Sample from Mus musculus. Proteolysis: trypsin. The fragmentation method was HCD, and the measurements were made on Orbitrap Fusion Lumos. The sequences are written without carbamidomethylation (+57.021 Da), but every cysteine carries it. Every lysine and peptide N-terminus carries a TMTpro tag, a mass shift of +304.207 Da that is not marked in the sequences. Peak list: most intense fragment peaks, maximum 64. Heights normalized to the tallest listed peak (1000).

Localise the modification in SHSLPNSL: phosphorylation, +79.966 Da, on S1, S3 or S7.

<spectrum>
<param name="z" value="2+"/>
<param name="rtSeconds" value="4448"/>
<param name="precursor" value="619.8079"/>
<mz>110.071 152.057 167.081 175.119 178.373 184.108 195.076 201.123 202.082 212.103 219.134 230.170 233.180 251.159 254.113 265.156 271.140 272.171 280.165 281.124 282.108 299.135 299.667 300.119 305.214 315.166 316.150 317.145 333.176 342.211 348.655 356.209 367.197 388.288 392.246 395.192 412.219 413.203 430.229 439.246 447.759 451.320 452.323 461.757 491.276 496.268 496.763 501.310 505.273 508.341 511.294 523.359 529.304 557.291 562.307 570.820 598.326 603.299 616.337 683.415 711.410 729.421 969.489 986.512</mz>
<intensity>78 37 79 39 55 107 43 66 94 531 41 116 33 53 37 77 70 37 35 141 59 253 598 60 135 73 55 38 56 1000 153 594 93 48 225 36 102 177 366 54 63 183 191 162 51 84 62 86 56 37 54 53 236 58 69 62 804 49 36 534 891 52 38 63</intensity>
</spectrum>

The site is S3, and the peptide is written SHS(ph)LPNSL. b1+ at 392.246 and b2+ at 529.304 can be matched with the modification on S3, but not with it on S1. Modification at S3 explains y2+ at 219.134, y3+ at 333.176 and y4+ at 430.229; modification at S7 does not.

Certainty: very strong
Fragment ions: 110.071 imm. H; 184.108 int PN-CO; 201.123 y2-H2O+; 202.082 int NS; 212.103 int PN; 219.134 y2+; 281.124 int PNS-H2O; 299.135 int PNS; 305.214 whole tag; 315.166 y3-H2O+; 316.150 y3-NH3+; 333.176 y3+; 356.209 b4-H3PO4++; 392.246 b1+; 412.219 y4-H2O+; 413.203 y4-NH3+; 430.229 y4+; 461.757 b6-H3PO4++; 501.310 a2+; 505.273 b7-H3PO4++; 511.294 b2-H2O+; 529.304 b2+; 570.820 precursor-H3PO4++; 598.326 b3-H3PO4+; 711.410 b4-H3PO4+